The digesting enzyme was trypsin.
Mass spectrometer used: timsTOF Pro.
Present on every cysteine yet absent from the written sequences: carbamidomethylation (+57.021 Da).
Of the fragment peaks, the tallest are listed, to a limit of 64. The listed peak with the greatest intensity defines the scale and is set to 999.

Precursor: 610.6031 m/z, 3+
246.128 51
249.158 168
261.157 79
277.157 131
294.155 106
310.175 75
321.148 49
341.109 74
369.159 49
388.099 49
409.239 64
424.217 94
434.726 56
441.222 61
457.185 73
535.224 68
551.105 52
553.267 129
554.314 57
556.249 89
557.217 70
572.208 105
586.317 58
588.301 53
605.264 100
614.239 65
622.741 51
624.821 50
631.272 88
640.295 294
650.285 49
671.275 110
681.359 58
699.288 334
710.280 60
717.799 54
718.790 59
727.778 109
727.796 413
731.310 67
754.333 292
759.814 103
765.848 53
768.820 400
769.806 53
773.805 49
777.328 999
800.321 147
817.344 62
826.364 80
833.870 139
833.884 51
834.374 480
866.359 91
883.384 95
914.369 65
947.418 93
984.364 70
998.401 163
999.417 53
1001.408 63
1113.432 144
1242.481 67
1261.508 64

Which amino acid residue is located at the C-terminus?
K = lysine.

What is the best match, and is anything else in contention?
YIVGHFDDENSENYK
How sure: 99%

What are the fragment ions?
310.175: y2
424.217: y3
553.267: y4
640.295: y5
754.333: y6
883.384: y7
998.401: y8
1113.432: y9
557.217: y9^2
699.288: y11^2
727.796: y12^2
777.328: y13^2
833.870: y14^2
556.249: y14^3
277.157: b2
947.418: b8
369.159: y6-NH3^2
866.359: y7-NH3
1242.481: y10-H2O
718.790: y12-H2O^2
768.820: y13-NH3^2
249.158: a2
294.155: int. VGH
441.222: int. VGHF
457.185: int. GHFD